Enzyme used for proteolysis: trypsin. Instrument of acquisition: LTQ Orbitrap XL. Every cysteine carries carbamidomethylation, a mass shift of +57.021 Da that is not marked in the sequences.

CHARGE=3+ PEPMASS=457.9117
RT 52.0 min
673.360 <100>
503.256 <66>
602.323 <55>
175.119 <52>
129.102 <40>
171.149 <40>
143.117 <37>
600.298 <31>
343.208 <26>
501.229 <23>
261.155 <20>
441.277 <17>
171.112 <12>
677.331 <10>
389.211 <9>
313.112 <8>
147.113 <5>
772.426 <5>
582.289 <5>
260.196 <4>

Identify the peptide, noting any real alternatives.
VVNDTAVAVNQGGK
Match confidence: very strong

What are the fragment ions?
| m/z | ion |
|---|---|
| 147.11 | y1 |
| 261.16 | y3 |
| 389.21 | y4 |
| 503.26 | y5 |
| 602.32 | y6 |
| 673.36 | y7 |
| 772.43 | y8 |
| 600.30 | b6 |
| 129.10 | y1-H2O |
| 582.29 | b6-H2O |
| 171.15 | a2 |
| 143.12 | internal AV-CO |
| 171.11 | internal AV |

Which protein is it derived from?
Ribonucleoside-diphosphate reductase (nrdA, Q88NM8), residues 432 to 445.